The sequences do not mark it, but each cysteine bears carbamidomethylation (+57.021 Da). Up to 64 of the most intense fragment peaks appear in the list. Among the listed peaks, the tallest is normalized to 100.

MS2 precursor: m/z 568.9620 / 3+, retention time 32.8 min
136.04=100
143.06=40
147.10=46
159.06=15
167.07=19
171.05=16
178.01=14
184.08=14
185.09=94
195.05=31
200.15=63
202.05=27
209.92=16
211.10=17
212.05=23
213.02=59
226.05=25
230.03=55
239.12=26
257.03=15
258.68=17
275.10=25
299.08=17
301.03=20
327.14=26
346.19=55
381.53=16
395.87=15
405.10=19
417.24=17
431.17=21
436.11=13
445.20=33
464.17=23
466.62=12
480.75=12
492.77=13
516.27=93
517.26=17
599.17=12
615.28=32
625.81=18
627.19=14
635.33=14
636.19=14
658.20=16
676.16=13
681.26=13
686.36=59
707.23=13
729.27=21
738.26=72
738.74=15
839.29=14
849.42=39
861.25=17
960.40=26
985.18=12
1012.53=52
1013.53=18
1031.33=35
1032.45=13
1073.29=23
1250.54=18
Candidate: DNPQTHYYAVAVAKK
Certainty: confident, 99%
Modifications: none
Chemical formula: C77H117N21O23
Theoretical neutral mass: 1703.8631 Da
Error: +0.6 ppm
Share of listed intensity explained: 54%
Bonds covered: 12 of 14
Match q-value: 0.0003
Measured neutral mass: 1703.864 Da
Annotation: 136.04 [immonium Y]; 147.10 [y1]; 202.05 [a2]; 212.05 [b2-18]; 213.02 [b2-17]; 230.03 [b2]; 258.68 [y5(2+)]; 275.10 [y2]; 299.08 [a3]; 327.14 [b3]; 346.19 [y3]; 445.20 [y4]; 492.77 [y13(3+)]; 516.27 [y5]; 517.26 [y5 isotope]; 615.28 [y6]; 625.81 [y11(2+)]; 676.16 [b6-17]; 686.36 [y7]; 729.27 [y13-18(2+)]; 738.26 [y13(2+)]; 839.29 [b7-17]; 849.42 [y8]; 1012.53 [y9]; 1013.53 [y9 isotope]; 1250.54 [y11]

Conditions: Proteins were digested with trypsin. The spectra were recorded with HCD fragmentation. Fragment m/z values are accurate only to about 0.5.